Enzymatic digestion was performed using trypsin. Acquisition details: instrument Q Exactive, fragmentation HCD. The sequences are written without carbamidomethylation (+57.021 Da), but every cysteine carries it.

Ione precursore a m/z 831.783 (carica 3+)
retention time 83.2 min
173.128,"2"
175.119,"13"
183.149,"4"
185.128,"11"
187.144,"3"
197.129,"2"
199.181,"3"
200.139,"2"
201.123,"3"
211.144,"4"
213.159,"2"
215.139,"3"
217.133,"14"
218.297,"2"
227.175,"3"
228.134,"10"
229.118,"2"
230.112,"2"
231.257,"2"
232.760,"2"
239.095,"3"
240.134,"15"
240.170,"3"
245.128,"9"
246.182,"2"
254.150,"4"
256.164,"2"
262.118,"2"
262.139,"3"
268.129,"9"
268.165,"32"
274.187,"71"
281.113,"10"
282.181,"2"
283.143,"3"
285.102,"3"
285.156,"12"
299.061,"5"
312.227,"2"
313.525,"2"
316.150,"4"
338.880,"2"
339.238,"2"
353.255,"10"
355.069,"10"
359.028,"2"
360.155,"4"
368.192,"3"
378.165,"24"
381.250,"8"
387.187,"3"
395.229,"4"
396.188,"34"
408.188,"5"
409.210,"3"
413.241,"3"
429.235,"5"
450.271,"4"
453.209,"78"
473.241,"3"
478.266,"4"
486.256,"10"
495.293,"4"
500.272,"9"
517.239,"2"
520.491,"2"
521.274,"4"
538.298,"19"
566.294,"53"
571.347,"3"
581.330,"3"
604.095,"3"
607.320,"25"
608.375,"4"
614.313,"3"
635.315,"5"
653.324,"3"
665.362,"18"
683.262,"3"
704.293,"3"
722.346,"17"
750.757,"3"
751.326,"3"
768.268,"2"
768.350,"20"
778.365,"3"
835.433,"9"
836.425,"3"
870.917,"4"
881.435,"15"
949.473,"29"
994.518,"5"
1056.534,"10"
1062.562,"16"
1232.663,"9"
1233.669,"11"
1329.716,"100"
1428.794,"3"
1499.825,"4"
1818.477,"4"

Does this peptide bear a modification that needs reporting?
Yes, it is modified: cyclisation to pyroglutamate on the N-terminus.

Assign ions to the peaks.
y1: 175.119
y2: 274.187
y5: 607.320
y6: 722.346
y7: 835.433
y8: 949.473
y9: 1062.562
y11: 1232.663
y12: 1329.716
y12(2+): 665.362
y13: 1428.794
y14: 1499.825
b3: 268.129
b4: 396.188
b5: 453.209
b6: 566.294
b7: 653.324
b8: 768.350
b9: 881.435
b10: 994.518
y7-18(2+): 409.210
b7-18: 635.315
b8-17: 751.326
a3: 240.134
a4: 368.192
a6: 538.298
int. IS-28: 173.128
int. IA: 185.128
int. VP: 197.129
int. LI-28: 199.181
int. VQ-28: 200.139
int. IS: 201.123
int. LI: 227.175
int. VQ: 228.134
int. DL: 229.118
int. VPG: 254.150
int. AVP: 268.165
int. GVQ: 285.156
int. ISD: 316.150
int. IAVP: 381.250
int. DLIA: 413.241
int. ISDL: 429.235
int. PGLIN: 495.293
int. PGLINL: 608.375
y11 iso1: 1233.669

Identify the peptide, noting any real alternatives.
[-17.0265]-QGVQGISDLIAVPGLINLDFADVR (confidence 99%)

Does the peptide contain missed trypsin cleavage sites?
No, none.